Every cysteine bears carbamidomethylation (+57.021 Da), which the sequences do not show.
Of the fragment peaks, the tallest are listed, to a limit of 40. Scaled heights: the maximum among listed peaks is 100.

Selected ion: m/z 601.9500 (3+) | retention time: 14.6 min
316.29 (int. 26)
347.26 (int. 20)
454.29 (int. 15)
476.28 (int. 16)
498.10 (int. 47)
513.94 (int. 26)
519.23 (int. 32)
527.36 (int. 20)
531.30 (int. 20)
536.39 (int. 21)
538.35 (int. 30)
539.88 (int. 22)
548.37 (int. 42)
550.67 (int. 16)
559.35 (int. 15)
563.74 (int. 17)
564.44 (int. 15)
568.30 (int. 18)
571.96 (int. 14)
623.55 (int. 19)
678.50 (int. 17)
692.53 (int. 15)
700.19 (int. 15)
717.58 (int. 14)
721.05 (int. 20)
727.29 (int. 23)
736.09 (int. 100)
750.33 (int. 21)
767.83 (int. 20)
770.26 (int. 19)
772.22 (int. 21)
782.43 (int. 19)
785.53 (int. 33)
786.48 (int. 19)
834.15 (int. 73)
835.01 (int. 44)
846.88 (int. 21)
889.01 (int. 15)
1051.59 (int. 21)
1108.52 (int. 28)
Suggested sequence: HPVPQHGGPFCAGDATR
P(correct): 99%
Theoretical neutral mass: 1802.8271 Da | Precursor error: +0.6 ppm | Intensity explained: 48% | Backbone bonds with an ion: 11 of 16 | Neutral mass: 1802.828 Da | Residues whose order the peaks leave open: P4-Q5, C11-A12, G13-D14, A15-R17
Peak identities: 316.29 b3-H2O, 347.26 y3, 454.29 b9^2, 498.10 y9^2, 519.23 y5, 531.30 a5, 559.35 b5, 623.55 y12^2, 678.50 y13-H2O^2 or b6-H2O, 736.09 y14^2, 750.33 y7, 785.53 y15^2, 834.15 y16^2, 1051.59 y10, 1108.52 y11

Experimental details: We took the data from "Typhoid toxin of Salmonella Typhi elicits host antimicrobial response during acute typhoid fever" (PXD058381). This one is from Homo sapiens. Conditions of this sample: material: blood plasma, immunodepleted of 14 abundant proteins. Proteins were subjected to digestion with trypsin. Run on LTQ Orbitrap Elite, fragmented with CID. The fragment scans are low resolution (about ±0.5 m/z).